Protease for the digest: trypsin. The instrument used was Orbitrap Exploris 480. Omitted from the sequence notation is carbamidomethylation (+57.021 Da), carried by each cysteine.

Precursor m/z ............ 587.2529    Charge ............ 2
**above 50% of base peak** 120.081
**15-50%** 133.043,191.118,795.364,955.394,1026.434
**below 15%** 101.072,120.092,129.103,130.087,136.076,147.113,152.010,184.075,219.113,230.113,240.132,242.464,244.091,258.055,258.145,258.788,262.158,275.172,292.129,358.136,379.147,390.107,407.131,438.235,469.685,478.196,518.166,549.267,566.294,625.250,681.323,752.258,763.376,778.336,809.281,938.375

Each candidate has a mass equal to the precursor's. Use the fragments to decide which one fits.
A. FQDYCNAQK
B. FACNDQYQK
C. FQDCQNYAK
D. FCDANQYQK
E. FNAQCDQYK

FACNDQYQK, candidate B. The b and y ions that match come to 3 for A, 11 for B, 2 for C, 5 for D and 3 for E.

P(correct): 0.99
Interpreted peaks:
ion	m/z
immonium F	120.081
a2	191.118
y7	955.394
immonium C(cam)	133.043
y8	1026.434
y6	795.364
y1	147.113
b2	219.113
y1-H2O	129.103
y3	438.235
y2	275.172
y5	681.323
y4	566.294
y2-NH3	258.145
y1-NH3	130.087
internal CNDQ	518.166
internal CND	390.107
immonium Y	136.076
internal QY	292.129
y4-NH3	549.267
internal NDQ	358.136
y7++	478.196
y6-NH3	778.336
y7-NH3++	469.685
internal DQ	244.091
b3	379.147
immonium Q	101.072
y7-NH3	938.375